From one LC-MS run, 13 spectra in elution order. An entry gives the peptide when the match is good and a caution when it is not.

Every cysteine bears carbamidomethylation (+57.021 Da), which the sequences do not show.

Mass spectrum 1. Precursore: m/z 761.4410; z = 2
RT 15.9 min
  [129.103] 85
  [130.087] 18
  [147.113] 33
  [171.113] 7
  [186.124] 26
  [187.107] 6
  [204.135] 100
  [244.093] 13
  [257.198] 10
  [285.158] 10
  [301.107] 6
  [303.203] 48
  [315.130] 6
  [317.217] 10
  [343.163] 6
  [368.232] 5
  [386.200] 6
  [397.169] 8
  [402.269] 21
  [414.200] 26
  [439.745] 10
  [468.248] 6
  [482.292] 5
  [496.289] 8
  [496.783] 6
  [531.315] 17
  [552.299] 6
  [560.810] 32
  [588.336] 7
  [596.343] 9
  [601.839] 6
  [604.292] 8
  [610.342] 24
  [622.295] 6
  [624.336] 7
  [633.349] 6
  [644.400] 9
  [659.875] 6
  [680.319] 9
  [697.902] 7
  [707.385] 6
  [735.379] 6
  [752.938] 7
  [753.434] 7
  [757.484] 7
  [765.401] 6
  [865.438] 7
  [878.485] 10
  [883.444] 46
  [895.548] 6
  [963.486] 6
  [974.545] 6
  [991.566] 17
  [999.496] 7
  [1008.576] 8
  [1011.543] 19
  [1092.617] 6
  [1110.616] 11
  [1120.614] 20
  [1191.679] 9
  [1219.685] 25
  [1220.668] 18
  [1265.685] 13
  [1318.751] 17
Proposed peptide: KKEQNHLIEVVGK
Probability correct: 75%
Alternative assignments: none of these [25%]
Labelled peaks:
mz,ion
129.10,y1-H2O
130.09,y1-NH3
147.11,y1
186.12,y2-H2O
187.11,y2-NH3
204.14,y2
257.20,b2
303.20,y3
368.23,b3-H2O
402.27,y4
439.75,b7^2
496.29,b8^2
531.32,y5
552.30,b9-NH3^2
560.81,b9^2
610.34,b10^2
624.34,y11-H2O^2
633.35,y11^2
644.40,y6
659.88,b11^2
757.48,y7
765.40,b6
878.49,b7
974.55,b8-NH3
991.57,b8
1008.58,y9
1092.62,a9
1120.61,b9
1191.68,a10
1219.69,b10
1265.69,y11
1318.75,b11

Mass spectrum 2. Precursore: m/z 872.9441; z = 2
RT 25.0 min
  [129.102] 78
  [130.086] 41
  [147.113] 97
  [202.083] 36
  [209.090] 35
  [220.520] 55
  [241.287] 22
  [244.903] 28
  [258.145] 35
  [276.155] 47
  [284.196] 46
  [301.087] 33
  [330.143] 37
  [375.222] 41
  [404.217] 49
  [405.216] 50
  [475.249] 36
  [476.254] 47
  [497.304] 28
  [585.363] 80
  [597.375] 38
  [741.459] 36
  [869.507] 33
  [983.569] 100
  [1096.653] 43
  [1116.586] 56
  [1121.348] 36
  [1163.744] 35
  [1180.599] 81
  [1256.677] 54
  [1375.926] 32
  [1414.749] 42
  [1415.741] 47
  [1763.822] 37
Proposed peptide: SNQGTCINQRPIVEK as its M+1 isotope
Probability correct: 99%
Labelled peaks:
mz,ion
129.10,y1-H2O
130.09,y1-NH3
147.11,y1
202.08,b2
258.15,y2-H2O
276.16,y2
330.14,b3
375.22,y3
585.36,y5
741.46,y6
869.51,y7
983.57,y8
1096.65,y9
1256.68,y10
1414.75,y12
1415.74,y12 M+1

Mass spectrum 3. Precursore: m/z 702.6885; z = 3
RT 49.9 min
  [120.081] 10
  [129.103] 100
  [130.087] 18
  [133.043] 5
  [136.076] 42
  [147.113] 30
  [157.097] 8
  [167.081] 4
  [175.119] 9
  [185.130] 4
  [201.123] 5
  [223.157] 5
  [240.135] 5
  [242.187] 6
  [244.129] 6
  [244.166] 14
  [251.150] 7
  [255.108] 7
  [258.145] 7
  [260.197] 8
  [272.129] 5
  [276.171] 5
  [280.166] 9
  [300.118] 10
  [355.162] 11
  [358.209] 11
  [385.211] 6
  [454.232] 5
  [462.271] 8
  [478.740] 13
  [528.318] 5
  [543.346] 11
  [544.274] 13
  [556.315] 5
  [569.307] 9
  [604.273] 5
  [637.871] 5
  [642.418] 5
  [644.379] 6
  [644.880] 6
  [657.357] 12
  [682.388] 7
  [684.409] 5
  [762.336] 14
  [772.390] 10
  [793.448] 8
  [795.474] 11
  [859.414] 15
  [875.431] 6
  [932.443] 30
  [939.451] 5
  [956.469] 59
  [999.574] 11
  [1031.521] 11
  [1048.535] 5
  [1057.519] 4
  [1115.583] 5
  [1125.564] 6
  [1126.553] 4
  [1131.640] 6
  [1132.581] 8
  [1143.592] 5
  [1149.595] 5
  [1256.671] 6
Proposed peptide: LKSGISNYNATPSDIADNPK as its M+1 isotope
Probability correct: 99%
Labelled peaks:
mz,ion
129.10,y1-H2O
130.09,y1-NH3
136.08,immonium Y
147.11,y1
185.13,int IA
201.12,int IS
240.14,int SGI-H2O
242.19,b2
244.17,y2
258.15,int SGI
300.12,int PSD
358.21,y3
478.74,y9^2
544.27,y5
657.36,y6
682.39,b7-H2O
772.39,y7
859.41,y8
932.44,y18^2
939.45,y9-NH3
956.47,y9
1031.52,b10-NH3
1048.54,b10
1057.52,y10
1149.60,b11

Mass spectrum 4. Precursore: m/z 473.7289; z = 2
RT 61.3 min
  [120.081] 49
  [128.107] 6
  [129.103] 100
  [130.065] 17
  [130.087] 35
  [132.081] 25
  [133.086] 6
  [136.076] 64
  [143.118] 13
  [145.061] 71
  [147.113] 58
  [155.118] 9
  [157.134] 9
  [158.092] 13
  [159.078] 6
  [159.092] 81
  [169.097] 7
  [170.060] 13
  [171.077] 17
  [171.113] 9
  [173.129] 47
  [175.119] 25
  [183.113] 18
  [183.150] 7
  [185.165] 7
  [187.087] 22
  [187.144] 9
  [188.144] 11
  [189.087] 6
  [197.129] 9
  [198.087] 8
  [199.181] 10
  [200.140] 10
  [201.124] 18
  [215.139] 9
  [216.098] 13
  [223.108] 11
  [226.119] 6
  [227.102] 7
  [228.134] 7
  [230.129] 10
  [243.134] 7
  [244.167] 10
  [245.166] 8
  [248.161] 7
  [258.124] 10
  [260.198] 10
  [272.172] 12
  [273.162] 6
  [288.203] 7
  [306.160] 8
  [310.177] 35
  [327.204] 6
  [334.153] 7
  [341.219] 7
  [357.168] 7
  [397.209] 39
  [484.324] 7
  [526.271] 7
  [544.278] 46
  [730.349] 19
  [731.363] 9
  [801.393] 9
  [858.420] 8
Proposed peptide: SGAWFSYK as its M+1 isotope
Probability correct: 99%
Labelled peaks:
mz,ion
120.08,immonium F
129.10,y1-H2O
130.09,y1-NH3
136.08,immonium Y
145.06,b2
147.11,y1
159.09,immonium W
198.09,b3-H2O
216.10,b3
230.13,int AW-CO
258.12,int AW
306.16,int WF-CO
310.18,y2
334.15,int WF
357.17,y5-NH3^2
397.21,y3
526.27,y4-H2O
544.28,y4
801.39,y6
858.42,y7

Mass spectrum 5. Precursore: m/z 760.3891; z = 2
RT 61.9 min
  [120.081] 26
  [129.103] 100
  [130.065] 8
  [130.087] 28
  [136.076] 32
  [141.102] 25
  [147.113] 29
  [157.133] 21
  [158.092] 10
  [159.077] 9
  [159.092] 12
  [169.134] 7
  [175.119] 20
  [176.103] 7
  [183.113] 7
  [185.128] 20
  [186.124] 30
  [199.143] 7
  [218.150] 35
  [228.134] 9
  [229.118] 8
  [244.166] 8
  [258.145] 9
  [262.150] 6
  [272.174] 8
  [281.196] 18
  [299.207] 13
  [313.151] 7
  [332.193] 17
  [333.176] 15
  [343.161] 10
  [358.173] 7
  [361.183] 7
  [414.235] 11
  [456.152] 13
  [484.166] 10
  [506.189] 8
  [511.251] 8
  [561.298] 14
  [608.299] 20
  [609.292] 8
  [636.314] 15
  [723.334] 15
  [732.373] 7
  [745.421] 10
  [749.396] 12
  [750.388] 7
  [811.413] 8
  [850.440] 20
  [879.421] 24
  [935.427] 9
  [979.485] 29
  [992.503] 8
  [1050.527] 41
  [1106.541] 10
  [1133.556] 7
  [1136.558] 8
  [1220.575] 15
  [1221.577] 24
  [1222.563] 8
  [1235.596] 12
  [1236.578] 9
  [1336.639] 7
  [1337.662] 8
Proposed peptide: GKLDNLGVN(deam)FENAK
Probability correct: 55%
Alternative assignments: GKLDNLGVNFEN(deam)AK [40%]
The site of the modification is ambiguous.
Labelled peaks (top candidate):
mz,ion
120.08,immonium F
129.10,y1-H2O
130.09,y1-NH3
147.11,y1
186.12,b2
218.15,y2
281.20,b3-H2O
299.21,b3
332.19,y3
343.16,int LDN
414.24,b4
506.19,int N(deam)FEN
511.25,b5-NH3
608.30,y5
723.33,y6
879.42,y8
992.50,y9
1106.54,y10
1221.58,y11

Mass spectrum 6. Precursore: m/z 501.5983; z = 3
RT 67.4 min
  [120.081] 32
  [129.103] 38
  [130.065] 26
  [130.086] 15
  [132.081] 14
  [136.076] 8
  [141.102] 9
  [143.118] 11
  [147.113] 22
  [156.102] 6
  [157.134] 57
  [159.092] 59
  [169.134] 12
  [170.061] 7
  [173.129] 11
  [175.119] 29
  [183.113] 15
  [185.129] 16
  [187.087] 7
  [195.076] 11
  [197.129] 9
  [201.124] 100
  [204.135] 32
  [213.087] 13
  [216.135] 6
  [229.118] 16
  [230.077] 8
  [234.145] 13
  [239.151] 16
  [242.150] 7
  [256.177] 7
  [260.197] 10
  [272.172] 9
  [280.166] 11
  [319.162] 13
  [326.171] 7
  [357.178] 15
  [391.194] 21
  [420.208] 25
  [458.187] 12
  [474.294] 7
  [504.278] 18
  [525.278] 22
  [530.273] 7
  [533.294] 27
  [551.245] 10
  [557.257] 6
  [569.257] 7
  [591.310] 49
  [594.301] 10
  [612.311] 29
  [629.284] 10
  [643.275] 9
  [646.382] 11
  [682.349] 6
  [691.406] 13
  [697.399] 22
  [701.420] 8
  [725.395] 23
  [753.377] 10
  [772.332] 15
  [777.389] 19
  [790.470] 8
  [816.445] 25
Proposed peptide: VRPGDSLWSISER as its M+1 isotope
Probability correct: 99%
Labelled peaks:
mz,ion
120.08,b2-NH3^2
159.09,immonium W
175.12,y1
239.15,b2-NH3
256.18,b2
391.19,y3
504.28,y4
525.28,b5
591.31,y5
594.30,b6-H2O
612.31,b6
697.40,a7
725.40,b7
777.39,y6

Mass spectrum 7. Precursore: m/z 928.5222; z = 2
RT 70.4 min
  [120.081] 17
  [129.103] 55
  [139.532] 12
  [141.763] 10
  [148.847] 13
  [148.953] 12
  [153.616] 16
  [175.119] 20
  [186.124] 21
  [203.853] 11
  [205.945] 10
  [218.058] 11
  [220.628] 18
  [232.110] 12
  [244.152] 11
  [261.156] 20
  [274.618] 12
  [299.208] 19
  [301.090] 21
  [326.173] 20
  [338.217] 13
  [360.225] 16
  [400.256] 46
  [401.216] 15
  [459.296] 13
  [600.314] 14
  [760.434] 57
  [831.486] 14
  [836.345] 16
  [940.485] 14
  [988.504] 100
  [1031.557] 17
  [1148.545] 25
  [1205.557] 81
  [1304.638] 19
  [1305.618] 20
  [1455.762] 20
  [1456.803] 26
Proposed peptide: IGKTPVEVAEAPGFVVNK as its M+1 isotope
Probability correct: 90%
Labelled peaks:
mz,ion
120.08,immonium F
129.10,y1-H2O
261.16,y2
299.21,b3
326.17,int PVE
360.23,y3
400.26,b4
401.22,int PGFV
459.30,y4
760.43,y7
831.49,y8
1031.56,y10
1455.76,y14

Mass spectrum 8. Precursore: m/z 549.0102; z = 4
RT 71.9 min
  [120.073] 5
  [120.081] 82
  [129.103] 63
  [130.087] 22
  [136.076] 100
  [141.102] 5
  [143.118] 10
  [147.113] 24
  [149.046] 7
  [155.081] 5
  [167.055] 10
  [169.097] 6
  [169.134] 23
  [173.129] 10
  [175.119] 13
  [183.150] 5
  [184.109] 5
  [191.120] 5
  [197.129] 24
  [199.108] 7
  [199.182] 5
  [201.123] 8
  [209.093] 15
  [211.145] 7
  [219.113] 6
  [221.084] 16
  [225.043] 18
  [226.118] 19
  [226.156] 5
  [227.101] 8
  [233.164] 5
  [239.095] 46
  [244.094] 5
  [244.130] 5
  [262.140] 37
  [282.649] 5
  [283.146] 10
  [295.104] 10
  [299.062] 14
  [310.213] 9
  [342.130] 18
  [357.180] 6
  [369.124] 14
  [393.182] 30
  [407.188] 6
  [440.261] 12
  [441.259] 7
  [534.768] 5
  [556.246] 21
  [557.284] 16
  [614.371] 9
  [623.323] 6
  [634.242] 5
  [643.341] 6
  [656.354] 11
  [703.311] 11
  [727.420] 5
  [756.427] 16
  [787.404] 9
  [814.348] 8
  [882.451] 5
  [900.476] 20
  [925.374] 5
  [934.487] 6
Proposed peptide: NKNELKPEDYEQFYMDK as its M+2 isotope
Probability correct: 90%
Labelled peaks:
mz,ion
120.08,immonium F
129.10,y1-H2O
130.09,y1-NH3
136.08,immonium Y
147.11,y1
226.12,b2-NH3
244.13,y2-H2O
262.14,y2
342.13,int PED
357.18,int NEL
393.18,y3
407.19,y6-H2O^2
534.77,b9^2
556.25,y4
703.31,y5
727.42,b6
814.35,y6-NH3

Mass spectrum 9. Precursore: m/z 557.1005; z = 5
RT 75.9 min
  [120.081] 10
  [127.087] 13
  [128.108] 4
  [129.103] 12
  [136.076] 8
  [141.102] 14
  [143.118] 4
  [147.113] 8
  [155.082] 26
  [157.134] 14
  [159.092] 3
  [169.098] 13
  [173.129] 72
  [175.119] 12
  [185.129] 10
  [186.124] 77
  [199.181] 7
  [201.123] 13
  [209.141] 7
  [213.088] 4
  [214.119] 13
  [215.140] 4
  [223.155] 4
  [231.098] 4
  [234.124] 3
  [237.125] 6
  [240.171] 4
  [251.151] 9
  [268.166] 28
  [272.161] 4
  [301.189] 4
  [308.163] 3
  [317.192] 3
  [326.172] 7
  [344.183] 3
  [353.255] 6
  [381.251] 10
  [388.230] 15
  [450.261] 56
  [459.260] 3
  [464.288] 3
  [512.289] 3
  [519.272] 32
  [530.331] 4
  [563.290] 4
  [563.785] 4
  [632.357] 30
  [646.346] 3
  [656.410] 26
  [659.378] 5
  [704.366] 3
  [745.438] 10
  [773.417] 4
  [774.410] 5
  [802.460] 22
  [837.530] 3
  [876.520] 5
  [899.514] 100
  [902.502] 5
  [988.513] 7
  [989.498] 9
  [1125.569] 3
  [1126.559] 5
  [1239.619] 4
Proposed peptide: SLALLHNQGSGHTLIIHSQNEEIIR as its M+1 isotope
Probability correct: 45%
Alternative assignments: SLALLHN(deam)QGSGHTLIIHSQNEEIIR [15%]; SLALLHNQGSGHTLIIHSQN(deam)EEIIR [10%]; none of these [30%]
Labelled peaks (top candidate):
mz,ion
173.13,a2
175.12,y1
201.12,b2
272.16,b3
530.33,y4
563.29,y9^2
659.38,y5
773.42,y6
988.51,y8
1125.57,y9

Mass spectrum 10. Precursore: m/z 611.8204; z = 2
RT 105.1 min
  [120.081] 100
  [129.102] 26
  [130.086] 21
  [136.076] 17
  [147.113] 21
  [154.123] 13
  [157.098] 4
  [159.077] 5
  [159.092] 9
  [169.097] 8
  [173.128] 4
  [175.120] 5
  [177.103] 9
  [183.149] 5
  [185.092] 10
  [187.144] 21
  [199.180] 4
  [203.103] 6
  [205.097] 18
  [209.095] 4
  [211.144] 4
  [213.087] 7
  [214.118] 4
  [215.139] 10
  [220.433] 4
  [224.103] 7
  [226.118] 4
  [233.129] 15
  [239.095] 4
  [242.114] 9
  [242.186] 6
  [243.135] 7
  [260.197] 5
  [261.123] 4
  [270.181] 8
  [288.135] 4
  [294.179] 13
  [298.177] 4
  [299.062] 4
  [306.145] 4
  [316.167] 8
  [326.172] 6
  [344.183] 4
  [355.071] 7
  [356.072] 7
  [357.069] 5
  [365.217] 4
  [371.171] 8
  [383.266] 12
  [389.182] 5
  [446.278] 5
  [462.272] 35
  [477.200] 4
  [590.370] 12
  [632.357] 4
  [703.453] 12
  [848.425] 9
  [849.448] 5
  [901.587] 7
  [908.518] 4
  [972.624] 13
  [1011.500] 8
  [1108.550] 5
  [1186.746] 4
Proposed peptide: LPYTDWWLK as its M+1 isotope
Probability correct: 99%
Labelled peaks:
mz,ion
129.10,y1-H2O
130.09,y1-NH3
136.08,immonium Y
147.11,y1
159.09,immonium W
183.15,a2
211.14,b2
242.19,y2-H2O
260.20,y2
446.28,y3
632.36,y4
848.43,y6
1011.50,y7
1108.55,y8

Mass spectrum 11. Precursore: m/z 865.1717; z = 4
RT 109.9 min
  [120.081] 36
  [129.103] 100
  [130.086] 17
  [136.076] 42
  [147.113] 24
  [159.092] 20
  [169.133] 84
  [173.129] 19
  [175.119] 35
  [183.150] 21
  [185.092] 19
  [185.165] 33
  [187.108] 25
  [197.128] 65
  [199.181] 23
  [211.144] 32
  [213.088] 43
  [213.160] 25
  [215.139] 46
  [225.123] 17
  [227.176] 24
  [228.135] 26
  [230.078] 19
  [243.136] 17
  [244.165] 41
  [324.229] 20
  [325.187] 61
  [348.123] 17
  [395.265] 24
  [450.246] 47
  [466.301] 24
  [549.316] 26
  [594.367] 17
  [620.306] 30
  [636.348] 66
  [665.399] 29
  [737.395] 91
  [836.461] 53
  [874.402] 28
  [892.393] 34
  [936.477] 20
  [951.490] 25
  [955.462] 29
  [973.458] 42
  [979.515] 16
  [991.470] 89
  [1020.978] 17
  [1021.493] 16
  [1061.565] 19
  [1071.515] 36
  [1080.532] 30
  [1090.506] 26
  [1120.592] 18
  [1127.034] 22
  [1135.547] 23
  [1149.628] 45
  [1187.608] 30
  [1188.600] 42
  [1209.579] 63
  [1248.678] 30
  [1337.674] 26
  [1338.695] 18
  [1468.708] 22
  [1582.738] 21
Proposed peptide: ELENKYDVPVQTMDVLNMKEEDVTSVFQR as its M+1 isotope
Probability correct: 99%
Labelled peaks:
mz,ion
120.08,immonium F
136.08,immonium Y
169.13,int VP-CO
175.12,y1
185.17,int VL-CO
187.11,int SV
197.13,int VP
213.16,int VL
215.14,a2
225.12,b2-H2O
228.14,int VQ
243.14,b2
325.19,int PVQ
348.12,int TMD
450.25,y3
549.32,y4
636.35,y5
737.40,y6
836.46,y7
874.40,b22^3
892.39,b7
951.49,y8
955.46,y16^2
973.46,b8-H2O
991.47,b8
1020.98,y17^2
1071.52,y18^2
1080.53,y9
1127.03,y19-NH3^2
1135.55,y19^2
1187.61,b10
1209.58,y10
1337.67,y11
1468.71,y12
1582.74,y13

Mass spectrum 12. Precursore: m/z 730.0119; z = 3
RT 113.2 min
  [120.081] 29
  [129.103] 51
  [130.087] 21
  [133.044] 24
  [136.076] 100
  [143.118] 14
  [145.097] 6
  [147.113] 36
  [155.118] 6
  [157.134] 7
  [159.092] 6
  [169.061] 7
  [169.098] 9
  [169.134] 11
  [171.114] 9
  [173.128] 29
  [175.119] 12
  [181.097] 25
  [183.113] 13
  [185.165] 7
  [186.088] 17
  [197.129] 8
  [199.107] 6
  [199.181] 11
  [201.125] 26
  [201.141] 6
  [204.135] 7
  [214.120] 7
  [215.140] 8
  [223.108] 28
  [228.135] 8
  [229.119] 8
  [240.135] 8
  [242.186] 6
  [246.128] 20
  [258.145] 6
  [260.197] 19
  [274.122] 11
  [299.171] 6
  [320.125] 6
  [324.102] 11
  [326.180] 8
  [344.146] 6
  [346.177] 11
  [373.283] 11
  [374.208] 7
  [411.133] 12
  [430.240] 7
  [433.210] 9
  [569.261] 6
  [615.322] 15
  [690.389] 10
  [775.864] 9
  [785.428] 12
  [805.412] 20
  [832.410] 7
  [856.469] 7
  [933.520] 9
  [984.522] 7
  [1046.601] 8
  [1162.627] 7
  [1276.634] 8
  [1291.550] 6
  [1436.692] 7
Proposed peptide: ISYCLNCDDLKDAMDLLK as its M+1 isotope
Probability correct: 99%
Labelled peaks:
mz,ion
129.10,y1-H2O
130.09,y1-NH3
133.04,immonium C(cam)
136.08,immonium Y
147.11,y1
173.13,a2
183.11,b2-H2O
201.13,b2
242.19,y2-H2O
260.20,y2
344.15,int DDL
346.18,b3-H2O
373.28,y3
411.13,int SYC
690.39,y6
775.86,y13^2
805.41,y7
832.41,y14^2
933.52,y8
1046.60,y9
1276.63,y11
1436.69,y12

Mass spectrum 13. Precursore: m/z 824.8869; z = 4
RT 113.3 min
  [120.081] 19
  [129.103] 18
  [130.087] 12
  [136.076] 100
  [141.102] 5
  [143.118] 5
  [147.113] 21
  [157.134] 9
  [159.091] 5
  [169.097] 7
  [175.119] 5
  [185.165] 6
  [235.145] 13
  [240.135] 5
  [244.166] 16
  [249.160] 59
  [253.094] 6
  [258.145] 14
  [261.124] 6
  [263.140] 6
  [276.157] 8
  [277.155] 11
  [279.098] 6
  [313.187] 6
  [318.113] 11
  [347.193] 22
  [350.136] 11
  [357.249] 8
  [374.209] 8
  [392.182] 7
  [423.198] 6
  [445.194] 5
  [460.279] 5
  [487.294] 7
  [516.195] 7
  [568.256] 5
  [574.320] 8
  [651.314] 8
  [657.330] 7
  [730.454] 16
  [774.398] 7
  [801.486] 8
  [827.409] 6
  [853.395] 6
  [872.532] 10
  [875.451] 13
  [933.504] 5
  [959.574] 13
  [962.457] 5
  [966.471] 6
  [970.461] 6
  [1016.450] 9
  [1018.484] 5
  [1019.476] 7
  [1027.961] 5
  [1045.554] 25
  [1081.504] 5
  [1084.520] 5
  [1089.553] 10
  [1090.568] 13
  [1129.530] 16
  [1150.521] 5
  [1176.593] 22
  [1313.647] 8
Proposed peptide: IYDAMLHDGLIDSFN(deam)NYHMGITAENIAEK
Probability correct: 50%
Alternative assignments: IYDAMLHDGLIDSFNN(deam)YHMGITAENIAEK [45%]
The site of the modification is ambiguous.
Labelled peaks (top candidate):
mz,ion
120.08,immonium F
129.10,y1-H2O
130.09,y1-NH3
136.08,immonium Y
147.11,y1
249.16,a2
253.09,int HD
258.15,y2-H2O
276.16,y2
277.16,b2
279.10,int YD
318.11,int DAM
347.19,y3
350.14,int YDA
392.18,b3
423.20,int LHDG
460.28,y4
574.32,y5
657.33,y12^2
774.40,y7
853.40,y15^2
875.45,y8
970.46,y17^2
1016.45,b9
1027.96,y18^2
1045.55,y10
1129.53,b10
1176.59,y11
1313.65,y12

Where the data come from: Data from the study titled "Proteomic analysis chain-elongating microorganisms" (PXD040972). Conditions of this sample: organism: Clostridium kluyveri-dominated enrichment culture; material: cell pellet; medium: mineral medium. Protease for the digest: trypsin. The fragmentation method was HCD, and the measurements were made on Q Exactive.